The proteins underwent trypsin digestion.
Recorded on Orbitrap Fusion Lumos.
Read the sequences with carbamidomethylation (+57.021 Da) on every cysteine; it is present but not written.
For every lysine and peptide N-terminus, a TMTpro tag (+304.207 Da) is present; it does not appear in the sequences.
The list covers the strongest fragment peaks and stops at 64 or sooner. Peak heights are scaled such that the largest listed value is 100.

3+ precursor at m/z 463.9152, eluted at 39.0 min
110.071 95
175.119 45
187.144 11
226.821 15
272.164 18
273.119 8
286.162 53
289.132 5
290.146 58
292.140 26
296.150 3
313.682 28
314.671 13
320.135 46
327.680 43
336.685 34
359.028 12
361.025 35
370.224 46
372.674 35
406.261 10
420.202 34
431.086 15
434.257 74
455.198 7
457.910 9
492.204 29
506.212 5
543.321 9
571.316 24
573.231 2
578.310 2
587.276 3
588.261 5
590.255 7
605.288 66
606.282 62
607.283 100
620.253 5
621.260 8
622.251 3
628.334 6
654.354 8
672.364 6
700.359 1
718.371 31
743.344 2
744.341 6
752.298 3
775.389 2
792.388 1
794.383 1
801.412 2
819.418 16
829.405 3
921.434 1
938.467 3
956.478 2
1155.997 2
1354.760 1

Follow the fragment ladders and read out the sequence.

Given a precursor m/z of 463.9152 and a charge of 3+, the neutral mass equals 1388.724 Da.

Start at 19.018 (water plus a proton) and follow the y series from the C-terminus:
y1 175.119: +156.101 = R
y2 290.146: +115.027 = D
y4 492.204: +202.058 = a gap (could be A + M, or D + S, in either order)
y5 605.288: +113.084 = L/I
y6 718.371: +113.083 = L/I
y7 819.418: +101.047 = T
y8 956.478: +137.060 = H
Final y -> MH+: 433.25 = E with the terminal +304.21

Reading the b ions from the N-terminus, with a proton (1.007) as the start:
b1 434.257: +433.250 = E with the terminal +304.21
b2 571.316: +137.059 = H
b3 672.364: +101.048 = T

Result: EHTLL{202.058}DR, incomplete where a mass is shown. Each L may be isoleucine.

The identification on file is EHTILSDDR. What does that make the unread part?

202.058 Da is SD, whose residues add up to 202.059.
Whole peptide: calculated 1388.722 Da, measured 1388.724.

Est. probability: 0.99
Labelled peaks:
H immonium: 110.07
y1: 175.12
y2-NH3: 273.12
b2++: 286.16
y2: 290.15
b3-H2O++: 327.68
b3++: 336.69
a1: 406.26
b1: 434.26
parent-H2O+++: 457.91
y4: 492.20
a2: 543.32
b2: 571.32
y5-H2O: 587.28
y5-NH3: 588.26
y5: 605.29
b3-H2O: 654.35
b3: 672.36
y6-H2O: 700.36
y6: 718.37
y7-H2O: 801.41
y7: 819.42
y8-H2O: 938.47
y8: 956.48